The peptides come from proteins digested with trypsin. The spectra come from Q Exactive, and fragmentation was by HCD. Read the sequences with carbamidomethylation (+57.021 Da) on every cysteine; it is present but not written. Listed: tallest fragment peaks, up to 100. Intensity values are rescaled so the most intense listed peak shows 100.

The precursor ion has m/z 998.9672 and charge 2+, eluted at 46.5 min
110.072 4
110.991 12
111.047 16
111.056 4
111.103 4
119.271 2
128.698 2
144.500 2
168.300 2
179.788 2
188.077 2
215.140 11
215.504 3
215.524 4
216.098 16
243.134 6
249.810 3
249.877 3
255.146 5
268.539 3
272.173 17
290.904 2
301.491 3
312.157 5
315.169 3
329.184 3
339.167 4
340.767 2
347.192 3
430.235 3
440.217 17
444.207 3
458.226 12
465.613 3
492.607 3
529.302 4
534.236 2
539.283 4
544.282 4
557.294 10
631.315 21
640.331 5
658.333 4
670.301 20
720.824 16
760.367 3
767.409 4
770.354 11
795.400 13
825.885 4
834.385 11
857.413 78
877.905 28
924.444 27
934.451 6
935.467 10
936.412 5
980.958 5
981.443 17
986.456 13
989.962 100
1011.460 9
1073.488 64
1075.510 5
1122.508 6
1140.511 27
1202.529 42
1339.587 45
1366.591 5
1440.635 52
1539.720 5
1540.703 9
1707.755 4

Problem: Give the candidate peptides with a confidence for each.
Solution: EISQVTHESEPESGSQPR
Estimated probability: 99%

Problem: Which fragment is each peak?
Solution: y2 = 272.173 | y5 = 544.282 | y6 = 631.315 | y7 = 760.367 | y8 = 857.413 | y9 = 986.456 | y10 = 1073.488 | y11 = 1202.529 | y12 = 1339.587 | y12^2 = 670.301 | y13 = 1440.635 | y13^2 = 720.824 | y14 = 1539.720 | y14^2 = 770.354 | y15^2 = 834.385 | y16^2 = 877.905 | y17^2 = 934.451 | b2 = 243.134 | b4 = 458.226 | b5 = 557.294 | b6 = 658.333 | b7 = 795.400 | b8 = 924.444 | b10 = 1140.511 | y2-NH3 = 255.146 | b3-H2O = 312.157 | b4-H2O = 440.217 | b5-H2O = 539.283 | b6-H2O = 640.331 | b10-H2O = 1122.508 | b16-H2O = 1707.755 | a2 = 215.140 | a5 = 529.302 | a7 = 767.409 | prec-H2O^2 = 989.962 | int(SQ) = 216.098 | int(SQV) = 315.169 | int(ISQ) = 329.184 | immonium H = 110.072

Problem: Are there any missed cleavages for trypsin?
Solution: No missed sites.

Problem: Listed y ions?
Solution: y2, y5, y6, y7, y8, y9, y10, y11, y12, y13, y14, y15, y16 and y17.

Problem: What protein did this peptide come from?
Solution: Flavin containing dimethylaniline monoxygenase 4 (PRRC2C, A0A8V0YP40, Gallus gallus), residues 634 to 651; it is shared, with other genes numbering 1.

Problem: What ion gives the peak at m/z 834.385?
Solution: m/z 834.385 is assigned as y15^2, that is, the last 15 residues (QVTHESEPESGSQPR), charge 2+.